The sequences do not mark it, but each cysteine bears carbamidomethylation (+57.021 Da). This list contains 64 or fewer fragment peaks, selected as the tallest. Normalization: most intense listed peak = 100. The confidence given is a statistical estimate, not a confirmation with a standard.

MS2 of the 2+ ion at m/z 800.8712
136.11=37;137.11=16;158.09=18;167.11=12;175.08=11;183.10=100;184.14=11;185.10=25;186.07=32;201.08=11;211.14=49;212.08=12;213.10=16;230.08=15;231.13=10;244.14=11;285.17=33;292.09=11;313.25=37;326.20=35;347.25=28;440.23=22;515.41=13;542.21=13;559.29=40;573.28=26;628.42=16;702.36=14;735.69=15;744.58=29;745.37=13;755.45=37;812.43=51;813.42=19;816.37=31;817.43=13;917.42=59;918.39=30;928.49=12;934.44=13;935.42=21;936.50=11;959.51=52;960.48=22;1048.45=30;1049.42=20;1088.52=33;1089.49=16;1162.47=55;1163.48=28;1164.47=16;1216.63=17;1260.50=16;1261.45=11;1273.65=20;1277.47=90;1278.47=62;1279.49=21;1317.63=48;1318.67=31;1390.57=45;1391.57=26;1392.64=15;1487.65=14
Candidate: IPIDNMTNEMEQR(+10.01) [99%]
Elemental formula: C58[13C]6H107N15[15N]4O24S2
Calculated monoisotopic mass: 1599.7260 Da
Precursor mass error: +1.1 ppm
Protein match: Integrator complex subunit 7 (INTS7, Q9NVH2)
Species: Homo sapiens
Stretches of unproven order: M10-E11
Peak assignments: 167.11 -> y1-H2O | 183.10 -> a2 | 185.10 -> y1 | 211.14 -> b2 | 313.25 -> y2 | 573.28 -> y4 | 702.36 -> y5 | 744.58 -> y12++ | 816.37 -> y6 | 817.43 -> y6 M+1 | 917.42 -> y7 | 918.39 -> y7 M+1 | 1048.45 -> y8 | 1049.42 -> y8 M+1 | 1162.47 -> y9 | 1163.48 -> y9 M+1 | 1260.50 -> y10-NH3 | 1261.45 -> y10-NH3 M+1 | 1277.47 -> y10 | 1278.47 -> y10 M+1 | 1390.57 -> y11 | 1391.57 -> y11 M+1 | 1487.65 -> y12

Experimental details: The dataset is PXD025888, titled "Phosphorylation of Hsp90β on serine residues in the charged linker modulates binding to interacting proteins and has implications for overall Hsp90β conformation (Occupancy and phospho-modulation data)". Sample organism: Homo sapiens. Note that the instrument was Orbitrap Fusion. MS2 resolution: low (0.5 m/z tolerance).